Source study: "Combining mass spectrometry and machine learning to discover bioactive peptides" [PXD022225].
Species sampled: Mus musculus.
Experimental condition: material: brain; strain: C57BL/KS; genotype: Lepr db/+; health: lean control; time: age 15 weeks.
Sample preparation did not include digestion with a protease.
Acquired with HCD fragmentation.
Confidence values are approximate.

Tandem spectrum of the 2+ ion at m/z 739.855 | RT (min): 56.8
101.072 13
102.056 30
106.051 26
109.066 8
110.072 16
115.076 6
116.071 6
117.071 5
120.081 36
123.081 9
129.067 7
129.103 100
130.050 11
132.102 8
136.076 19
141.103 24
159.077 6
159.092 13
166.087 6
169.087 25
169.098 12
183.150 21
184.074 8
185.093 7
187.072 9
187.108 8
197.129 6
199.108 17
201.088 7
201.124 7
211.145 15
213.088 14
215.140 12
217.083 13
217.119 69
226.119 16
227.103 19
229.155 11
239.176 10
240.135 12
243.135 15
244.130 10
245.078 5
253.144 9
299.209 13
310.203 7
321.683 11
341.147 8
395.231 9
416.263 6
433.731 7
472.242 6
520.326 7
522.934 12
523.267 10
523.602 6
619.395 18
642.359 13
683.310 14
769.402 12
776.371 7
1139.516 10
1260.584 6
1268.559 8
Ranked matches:
  LPETFDAREQWS, probability 90%
Calculated monoisotopic mass: 1477.6838 Da | Intensity explained: 22% | Backbone bonds with an ion: 5 of 11 | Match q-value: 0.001 | From protein: Cathepsin B (Ctsb, P10605) | Taxon: Mus musculus | Order taken from the database: T4-D6, A7-W11
Peak identities:
ion	m/z
y1+	106.05
y6+	776.37
y9+	1139.52
y10+	1268.56
y11++	683.31
b2+	211.15
a2+	183.15
Q immonium	101.07
E immonium	102.06
F immonium	120.08
W immonium	159.09